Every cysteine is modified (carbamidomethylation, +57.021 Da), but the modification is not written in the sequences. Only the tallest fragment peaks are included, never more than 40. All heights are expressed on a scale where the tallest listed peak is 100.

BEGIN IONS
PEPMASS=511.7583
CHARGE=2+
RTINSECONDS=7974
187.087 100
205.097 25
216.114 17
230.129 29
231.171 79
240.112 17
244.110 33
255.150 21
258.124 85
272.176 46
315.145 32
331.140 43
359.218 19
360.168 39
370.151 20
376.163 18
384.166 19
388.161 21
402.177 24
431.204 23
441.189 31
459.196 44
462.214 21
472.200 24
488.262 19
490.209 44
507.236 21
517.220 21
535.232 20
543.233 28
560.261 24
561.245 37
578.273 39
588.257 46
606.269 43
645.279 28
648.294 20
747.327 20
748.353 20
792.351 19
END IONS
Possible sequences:
* FGSGWAWLV, confident, 98%
Mods: none
Mass error: -0.1 ppm
Backbone bonds with an ion: 4 of 8
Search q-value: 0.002
Observed mass: 1021.502 Da
Specificity: one end was not made by the enzyme
Identified fragments: b2-H2O (187.09); b2 (205.10); y2 (231.17); internal GWA (315.15); b4-H2O (331.14); internal GSGW (388.16); internal SGWA (402.18); a5 (507.24); b5-H2O (517.22); b5 (535.23); a6 (578.27); b6-H2O (588.26); b6 (606.27); b7 (792.35)

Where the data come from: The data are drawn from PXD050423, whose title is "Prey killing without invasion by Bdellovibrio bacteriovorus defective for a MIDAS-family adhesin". Experimental condition: organism: Escherichia coli prey with Bdellovibrio bacteriovorus predator; strain: B. bacteriovorus HD100 Δbd0875 on E. coli S17-1; material: empty bdelloplasts enriched by Percoll gradient; genotype: predator deletion of bd0875 (MIDAS adhesin). Peptides were produced with trypsin as the protease. MS instrument: Q Exactive | fragmentation: HCD.